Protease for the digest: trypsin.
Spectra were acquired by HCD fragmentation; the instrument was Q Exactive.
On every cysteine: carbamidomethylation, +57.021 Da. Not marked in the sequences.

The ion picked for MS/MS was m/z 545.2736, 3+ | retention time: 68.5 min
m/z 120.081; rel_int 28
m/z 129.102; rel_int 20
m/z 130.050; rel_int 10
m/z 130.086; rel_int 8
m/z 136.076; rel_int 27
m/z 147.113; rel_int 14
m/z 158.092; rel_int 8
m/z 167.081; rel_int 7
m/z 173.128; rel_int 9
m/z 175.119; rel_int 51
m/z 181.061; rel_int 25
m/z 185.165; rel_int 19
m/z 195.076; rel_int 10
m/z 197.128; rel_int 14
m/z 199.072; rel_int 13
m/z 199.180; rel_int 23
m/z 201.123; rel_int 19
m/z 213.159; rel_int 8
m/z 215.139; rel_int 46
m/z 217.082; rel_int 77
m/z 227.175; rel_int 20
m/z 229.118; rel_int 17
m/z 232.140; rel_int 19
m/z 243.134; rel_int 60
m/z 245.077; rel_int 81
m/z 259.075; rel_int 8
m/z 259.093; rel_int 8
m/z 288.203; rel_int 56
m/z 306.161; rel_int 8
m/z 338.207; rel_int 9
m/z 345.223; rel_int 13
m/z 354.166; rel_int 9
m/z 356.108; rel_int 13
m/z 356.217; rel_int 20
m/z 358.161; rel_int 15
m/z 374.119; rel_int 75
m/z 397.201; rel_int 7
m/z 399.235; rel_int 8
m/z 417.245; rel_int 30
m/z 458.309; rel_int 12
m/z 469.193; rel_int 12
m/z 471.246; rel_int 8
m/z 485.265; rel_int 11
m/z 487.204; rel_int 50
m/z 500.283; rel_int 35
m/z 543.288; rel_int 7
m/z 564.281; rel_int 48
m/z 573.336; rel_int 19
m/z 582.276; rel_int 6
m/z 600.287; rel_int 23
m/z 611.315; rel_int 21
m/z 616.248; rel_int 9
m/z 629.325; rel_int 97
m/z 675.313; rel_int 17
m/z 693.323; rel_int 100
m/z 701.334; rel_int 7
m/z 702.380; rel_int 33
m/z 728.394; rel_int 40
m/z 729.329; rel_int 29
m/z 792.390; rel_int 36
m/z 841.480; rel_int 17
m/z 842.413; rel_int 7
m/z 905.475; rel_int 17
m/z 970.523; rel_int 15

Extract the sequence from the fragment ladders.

From precursor m/z 545.2736 and charge 3+, the neutral mass comes to 1632.799 Da.

y ions, from the C-terminus, starting at water plus a proton (19.018):
y1 175.119: +156.101 = R
y2 288.203: +113.084 = L/I
y3 417.245: +129.042 = E
y4 564.281: +147.036 = M(+15.99)
y5 693.323: +129.042 = E
y6 792.390: +99.067 = V
y7 905.475: +113.085 = L/I
From the end of the y ladder to the whole peptide (MH+): 728.33 = residues not identified by this step

b-ion ladder, read starting at the N-terminus, from a single proton (1.007):
b2 245.077: +244.070 = perhaps D + E, or M(+15.99) + P (order unknown)
b3 374.119: +129.042 = E
b4 487.204: +113.085 = L/I
b5 600.287: +113.083 = L/I
b6 729.329: +129.042 = E
b7 842.413: +113.084 = L/I

Sequence with mass gaps: {244.070}ELLELVEM(+15.99)ELR. Mass does not tell L from I, so L stands for either.

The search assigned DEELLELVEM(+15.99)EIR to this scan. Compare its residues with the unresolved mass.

244.070: DE, 244.070 by calculation
Total: 1632.792 Da calculated, 1632.799 Da from the precursor.

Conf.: 99%
Annotated peaks: {"y5": 693.323, "y5-CH4SO": 629.325, "b2": 245.077, "a2": 217.082, "b3": 374.119, "internal EL": 243.134, "y2": 288.203, "y1": 175.119, "b4": 487.204, "y4": 564.281, "internal EL-CO": 215.139, "y6-CH4SO": 728.394, "y6": 792.390, "y4-CH4SO": 500.283, "y3": 417.245, "b6": 729.329, "internal LL-CO": 199.180, "b5": 600.287, "internal LL": 227.175, "internal ELL": 356.217, "internal LV-CO": 185.165, "internal VE-CO": 201.123, "y5-H2O": 675.313, "y7": 905.475, "internal VE": 229.118, "y7-CH4SO": 841.480, "y8-CH4SO": 970.523, "b3-H2O": 356.108, "b4-H2O": 469.193, "internal ELL-H2O": 338.207, "internal ELVE": 471.246, "y3-H2O": 399.235, "internal EE": 259.093, "y1-NH3": 158.092, "internal LV": 213.159, "a6": 701.334, "b7": 842.413, "b5-H2O": 582.276}